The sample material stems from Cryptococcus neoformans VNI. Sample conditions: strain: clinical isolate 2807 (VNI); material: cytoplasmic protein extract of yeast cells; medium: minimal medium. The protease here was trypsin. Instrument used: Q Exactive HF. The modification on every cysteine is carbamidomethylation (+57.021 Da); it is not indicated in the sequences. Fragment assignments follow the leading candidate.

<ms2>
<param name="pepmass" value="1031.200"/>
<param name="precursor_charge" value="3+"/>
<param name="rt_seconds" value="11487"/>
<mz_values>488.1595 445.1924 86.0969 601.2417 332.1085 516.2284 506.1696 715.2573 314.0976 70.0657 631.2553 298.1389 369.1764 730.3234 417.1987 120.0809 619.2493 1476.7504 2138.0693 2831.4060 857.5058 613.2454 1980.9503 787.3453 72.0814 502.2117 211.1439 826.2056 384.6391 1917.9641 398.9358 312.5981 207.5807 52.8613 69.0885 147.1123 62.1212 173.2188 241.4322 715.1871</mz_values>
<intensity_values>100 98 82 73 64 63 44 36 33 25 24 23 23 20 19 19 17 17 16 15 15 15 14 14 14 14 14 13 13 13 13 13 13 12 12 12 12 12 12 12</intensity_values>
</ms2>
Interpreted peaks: 445.1924 [b4], 86.0969 [immonium L/I], 332.1085 [b3], 516.2284 [b5], 314.0976 [b3-H2O], 631.2553 [b6], 730.3234 [b7], 417.1987 [a4], 120.0809 [immonium F], 613.2454 [b6-H2O], 787.3453 [b8], 72.0814 [immonium V], 147.1123 [y1]
Candidates, best first:
#1 [+42.0106]-SSDLADVGLIGLAVMGQNLILNM[+15.9949]NDKGFK [50%]
#2 [+42.0106]-SSDLADVGLIGLAVM[+15.9949]GQNLILNMNDKGFK [35%]
The doubt is over which residue is modified.